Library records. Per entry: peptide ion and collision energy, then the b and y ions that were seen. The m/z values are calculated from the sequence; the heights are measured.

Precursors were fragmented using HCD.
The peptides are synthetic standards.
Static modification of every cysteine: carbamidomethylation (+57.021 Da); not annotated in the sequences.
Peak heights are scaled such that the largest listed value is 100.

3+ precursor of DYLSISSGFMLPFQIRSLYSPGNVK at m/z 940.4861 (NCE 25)
1114.580 (I=100.0) [y20^2+]
1214.638 (I=41.2) [y22^2+]
1027.548 (I=38.8) [y18^2+]
803.441 (I=37.9) [y14^2+]
1071.064 (I=34.9) [y19^2+]
1171.122 (I=25.9) [y21^2+]
925.503 (I=25.4) [y16^2+]
279.098 (I=24.0) [b2]
999.037 (I=19.0) [y17^2+]
859.983 (I=15.6) [y15^2+]
479.214 (I=14.9) [b4]
392.182 (I=13.6) [b3]
1028.532 (I=10.6) [b18^2+]
1271.180 (I=4.8) [y23^2+]

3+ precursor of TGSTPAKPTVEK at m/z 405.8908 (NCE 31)
435.258 (I=100.0) [y8^2+]
573.324 (I=51.8) [y5]
869.509 (I=35.9) [y8]
557.809 (I=31.2) [y11^2+]
159.076 (I=24.3) [b2]
147.113 (I=15.6) [y1]
485.782 (I=15.4) [y9^2+]
287.166 (I=13.8) [y5^2+]
701.419 (I=10.7) [y6]
772.456 (I=9.7) [y7]
276.155 (I=8.6) [y2]
529.298 (I=7.4) [y10^2+]
476.271 (I=4.9) [y4]
375.224 (I=4.6) [y3]
246.108 (I=3.6) [b3]
351.213 (I=2.8) [y6^2+]

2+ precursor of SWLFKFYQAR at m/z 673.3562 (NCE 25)
274.119 (I=100.0) [b2]
959.510 (I=75.6) [y7]
684.346 (I=74.4) [y5]
536.801 (I=67.7) [y8^2+]
387.203 (I=63.4) [b3]
812.441 (I=60.0) [y6]
1072.594 (I=29.9) [y8]
480.259 (I=22.1) [y7^2+]
175.119 (I=19.3) [y1]
534.271 (I=14.9) [b4]
629.840 (I=12.5) [y9^2+]
537.278 (I=11.2) [y4]
374.215 (I=10.2) [y3]